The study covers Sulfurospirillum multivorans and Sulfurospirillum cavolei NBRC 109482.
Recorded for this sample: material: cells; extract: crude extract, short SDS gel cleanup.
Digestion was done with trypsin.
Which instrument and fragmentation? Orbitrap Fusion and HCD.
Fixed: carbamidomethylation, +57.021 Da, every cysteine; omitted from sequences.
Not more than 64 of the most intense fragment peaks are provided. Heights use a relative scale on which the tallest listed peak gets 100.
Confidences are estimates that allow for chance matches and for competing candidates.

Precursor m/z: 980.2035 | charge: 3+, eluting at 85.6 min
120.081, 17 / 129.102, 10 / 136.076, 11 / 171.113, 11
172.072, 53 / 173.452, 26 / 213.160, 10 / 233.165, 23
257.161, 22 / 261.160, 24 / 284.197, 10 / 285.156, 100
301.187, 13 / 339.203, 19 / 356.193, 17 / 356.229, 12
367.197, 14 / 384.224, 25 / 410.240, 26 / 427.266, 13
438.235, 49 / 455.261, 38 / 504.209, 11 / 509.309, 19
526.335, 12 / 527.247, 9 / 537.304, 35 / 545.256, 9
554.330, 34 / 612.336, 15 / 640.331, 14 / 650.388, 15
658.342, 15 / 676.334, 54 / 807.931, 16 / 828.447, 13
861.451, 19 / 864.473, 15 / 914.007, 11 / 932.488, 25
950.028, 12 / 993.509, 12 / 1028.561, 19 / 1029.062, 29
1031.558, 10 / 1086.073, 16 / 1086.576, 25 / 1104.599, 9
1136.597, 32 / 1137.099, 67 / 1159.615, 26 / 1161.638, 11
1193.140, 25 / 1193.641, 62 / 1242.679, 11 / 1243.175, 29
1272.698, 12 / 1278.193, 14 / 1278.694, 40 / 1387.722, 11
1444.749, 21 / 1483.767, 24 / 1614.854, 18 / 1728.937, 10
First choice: GNLVAVITDGTAVLGLGDIGAVAGKPVM[+15.9949]EGK (confident)
Molecular formula: C128H220N34O42S
Calculated monoisotopic mass: 2937.5845 Da
Matched intensity: 77%
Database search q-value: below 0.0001
Neutral mass: 2937.589 Da
Assigned peaks:
| m/z | ion |
|---|---|
| 129.102 | y1-H2O+ |
| 171.113 | int(VA) |
| 172.072 | b2+ |
| 213.160 | int(LV) |
| 257.161 | a3+ |
| 284.197 | int(LVA) |
| 285.156 | b3+ |
| 356.229 | a4+ |
| 367.197 | b4-NH3+ |
| 384.224 | b4+ |
| 427.266 | a5+ |
| 438.235 | b5-NH3+ |
| 455.261 | b5+ |
| 526.335 | a6+ |
| 537.304 | b6-NH3+ |
| 554.330 | b6+ |
| 612.336 | y6-CH4SO+ |
| 650.388 | b7-NH3+ |
| 676.334 | y6+ |
| 807.931 | y17++ |
| 861.451 | y8+ |
| 864.473 | y18++ |
| 914.007 | y19++ |
| 932.488 | y9+ |
| 1028.561 | y22++ |
| 1029.062 | y22++ iso1 |
| 1031.558 | y10+ |
| 1086.073 | y23++ |
| 1086.576 | y23++ iso1 |
| 1104.599 | y24-CH4SO++ |
| 1136.597 | y24++ |
| 1137.099 | y24++ iso1 |
| 1159.615 | y12+ |
| 1193.140 | y25++ |
| 1193.641 | y25++ iso1 |
| 1242.679 | y26++ |
| 1243.175 | y26++ iso1 |
| 1272.698 | y13+ |
| 1278.193 | y27++ |
| 1278.694 | y27++ iso1 |
| 1387.722 | y14+ |
| 1444.749 | y15+ |
| 1614.854 | y17+ |